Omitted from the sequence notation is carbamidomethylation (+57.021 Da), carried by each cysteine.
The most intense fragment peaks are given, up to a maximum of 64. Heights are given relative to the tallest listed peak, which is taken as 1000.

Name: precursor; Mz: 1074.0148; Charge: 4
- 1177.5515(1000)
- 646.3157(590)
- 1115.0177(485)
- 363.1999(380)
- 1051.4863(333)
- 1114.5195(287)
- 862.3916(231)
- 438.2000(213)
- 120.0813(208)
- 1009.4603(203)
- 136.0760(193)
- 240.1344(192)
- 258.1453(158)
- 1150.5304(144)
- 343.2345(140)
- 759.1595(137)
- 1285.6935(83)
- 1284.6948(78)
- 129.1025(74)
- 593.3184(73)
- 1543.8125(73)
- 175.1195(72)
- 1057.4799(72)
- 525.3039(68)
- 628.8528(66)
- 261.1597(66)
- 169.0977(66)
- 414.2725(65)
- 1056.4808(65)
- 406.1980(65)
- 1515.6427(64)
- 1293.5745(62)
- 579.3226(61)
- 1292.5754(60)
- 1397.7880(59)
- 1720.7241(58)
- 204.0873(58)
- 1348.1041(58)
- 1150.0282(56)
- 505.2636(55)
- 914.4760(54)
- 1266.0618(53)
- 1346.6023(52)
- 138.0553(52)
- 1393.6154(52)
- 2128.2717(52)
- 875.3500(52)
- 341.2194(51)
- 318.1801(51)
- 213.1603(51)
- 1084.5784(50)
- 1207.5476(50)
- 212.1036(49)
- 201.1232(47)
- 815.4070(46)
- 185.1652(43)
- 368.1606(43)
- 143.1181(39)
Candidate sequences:
  ISGLGGM(+15.99)KPNTLVLGFYDDAPPQDHFLTDPAFSEPADSTR: 90%
PTMs: oxidation on M7; Formula: C191H286N48O63S; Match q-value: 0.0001
Fragment annotation: [(120.08, "imm F"), (136.08, "imm Y"), (169.10, "int. AP"), (175.12, "y1"), (185.17, "int. LV-CO"), (201.12, "b2"), (212.10, "int. PN"), (213.16, "int. LV"), (240.13, "b3-H2O"), (258.15, "b3"), (261.16, "int. FL"), (318.18, "int. LGF"), (363.20, "y3"), (368.16, "int. GFY"), (438.20, "int. PPQD"), (525.30, "int. PNTLV"), (593.32, "b12^2+"), (646.32, "y6"), (862.39, "y8"), (1009.46, "y9"), (1057.48, "y19-NH3^2+"), (1114.52, "y20^2+"), (1115.02, "y20^2+ M+1"), (1150.03, "y21^2+"), (1150.53, "y21^2+ M+1"), (1177.55, "y11"), (1207.55, "y22^2+"), (1284.69, "b13"), (1285.69, "b13 M+1"), (1292.58, "y12"), (1293.57, "y12 M+1"), (1346.60, "y24^2+"), (1393.62, "y13"), (1397.79, "b14")]

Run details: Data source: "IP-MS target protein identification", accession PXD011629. Digested with trypsin. Fragmentation was carried out by HCD.